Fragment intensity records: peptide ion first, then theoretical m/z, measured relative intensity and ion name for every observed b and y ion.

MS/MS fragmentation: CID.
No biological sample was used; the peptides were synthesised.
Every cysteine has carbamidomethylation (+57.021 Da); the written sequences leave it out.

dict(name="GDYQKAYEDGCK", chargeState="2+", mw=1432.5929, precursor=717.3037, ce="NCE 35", x=[307.143, 336.119, 364.165, 413.690, 421.671, 464.178, 478.211, 479.192, 485.719, 535.725, 549.748, 564.236, 592.273, 608.234, 631.280, 644.251, 663.310, 688.793, 771.298, 826.373, 842.335, 955.416, 970.430, 1070.443, 1127.464, 1287.495], h=[7, 1, 88, 2, 2, 13, 4, 36, 4, 4, 1, 3, 13, 31, 3, 6, 28, 8, 44, 23, 56, 34, 17, 100, 7, 18], label=["y2", "b3", "y3", "b7^2+", "y7^2+", "b4", "b8^2+", "y4", "y8^2+", "b9^2+", "y9^2+", "b10^2+", "b5", "y5", "y10^2+", "b11^2+", "b6", "y11^2+", "y6", "b7", "y7", "b8", "y8", "b9", "b10", "b11"])

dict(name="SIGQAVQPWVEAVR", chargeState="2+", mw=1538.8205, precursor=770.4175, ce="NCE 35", x=[258.145, 274.187, 345.224, 386.203, 428.737, 457.241, 474.267, 492.767, 542.301, 556.309, 573.336, 577.819, 641.849, 670.359, 684.367, 726.902, 759.415, 781.420, 856.468, 967.500, 984.526, 1066.568, 1083.595, 1154.632, 1195.611, 1266.648, 1282.690, 1339.712, 1365.716, 1452.796], h=[6, 6, 8, 4, 3, 18, 24, 9, 6, 20, 22, 7, 9, 34, 42, 35, 21, 3, 100, 17, 70, 16, 40, 22, 7, 2, 2, 3, 6, 1], label=["b3", "y2", "y3", "b4", "y7^2+", "b5", "y4", "y8^2+", "y9^2+", "b6", "y5", "y10^2+", "y11^2+", "y12^2+", "b7", "y13^2+", "y6", "b8", "y7", "b9", "y8", "b10", "y9", "y10", "b11", "b12", "y11", "y12", "b13", "y13"])

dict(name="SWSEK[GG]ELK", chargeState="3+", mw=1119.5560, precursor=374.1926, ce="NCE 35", x=[147.113, 260.197, 274.119, 316.192, 361.151, 380.714, 389.239, 424.230, 431.190, 487.733, 490.193, 517.269, 631.377], h=[5, 18, 40, 5, 1, 1, 4, 100, 3, 5, 1, 4, 6], label=["y1", "y2", "b2", "y4^2+", "b3", "y5^2+", "y3", "y6^2+", "b6^2+", "b7^2+", "b4", "y7^2+", "y4"])